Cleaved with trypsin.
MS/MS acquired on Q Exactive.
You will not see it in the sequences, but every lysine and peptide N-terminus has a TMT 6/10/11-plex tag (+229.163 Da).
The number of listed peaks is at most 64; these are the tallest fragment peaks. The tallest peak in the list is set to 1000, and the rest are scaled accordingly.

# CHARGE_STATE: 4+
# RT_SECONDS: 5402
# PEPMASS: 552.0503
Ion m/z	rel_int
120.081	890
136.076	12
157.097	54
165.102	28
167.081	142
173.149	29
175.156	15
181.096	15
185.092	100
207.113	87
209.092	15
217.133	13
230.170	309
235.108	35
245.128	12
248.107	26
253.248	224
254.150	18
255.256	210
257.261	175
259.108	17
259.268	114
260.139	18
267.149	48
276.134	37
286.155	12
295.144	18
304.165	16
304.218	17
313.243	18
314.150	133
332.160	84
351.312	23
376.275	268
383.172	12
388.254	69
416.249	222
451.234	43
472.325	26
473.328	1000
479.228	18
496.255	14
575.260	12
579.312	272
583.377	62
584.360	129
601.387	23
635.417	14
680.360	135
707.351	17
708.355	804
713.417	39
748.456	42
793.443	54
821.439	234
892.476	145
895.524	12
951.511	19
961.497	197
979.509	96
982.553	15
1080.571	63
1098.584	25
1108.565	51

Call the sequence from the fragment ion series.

Precursor (4+) at m/z 552.0503: neutral mass 2204.172 Da.

y ladder (C-terminus first), start = water + proton (19.018):
y1 376.275: +357.257 = K(+229.16)
y2 473.328: +97.053 = P
y3 601.387: +128.059 = Q
y4 748.456: +147.069 = F
y5 895.524: +147.068 = F
y6 982.553: +87.029 = S
Step from the last y ion to MH+: 1222.63 = a stretch that the mass alone does not identify

The b series is read from the N-terminus and starts from a proton (1.007):
b1 416.249: +415.242 = W with the terminal +229.16
b2 579.312: +163.063 = Y
b3 708.355: +129.043 = E
b4 821.439: +113.084 = L/I
b5 892.476: +71.037 = A
b6 979.509: +87.033 = S

Between the cleavages of b 979.509 and y 982.553, by the precursor mass: 244.12 = tentatively F + P, or L/I + M, order unknown

The steps fix WYELAS[244.12 Da]SFFQPK, where a mass stands for residues that they leave open. Leu and Ile weigh the same, so both are written L.

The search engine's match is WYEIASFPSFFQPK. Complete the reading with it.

244.12 Da is FP, whose residues add up to 244.121.
Total: 2204.171 Da calculated, 2204.172 Da from the precursor.

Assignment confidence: near certain
What each peak is:
376.275  y1
473.328  y2
601.387  y3
748.456  y4
895.524  y5
982.553  y6
416.249  b1
579.312  b2
708.355  b3
821.439  b4
892.476  b5
979.509  b6
583.377  y3-18
584.360  y3-17
961.497  b6-18
1108.565  b7-18
388.254  a1
680.360  a3
793.443  a4
951.511  a6
157.097  int. PS-28
167.081  int. PS-18
185.092  int. PS
207.113  int. SF-28
217.133  int. FP-28
235.108  int. SF
245.128  int. FP
267.149  int. FF-28
276.134  int. FQ
295.144  int. FF
314.150  int. SFP-18
332.160  int. SFP
479.228  int. FPSF
120.081  immonium F
136.076  immonium Y
230.170  intact tag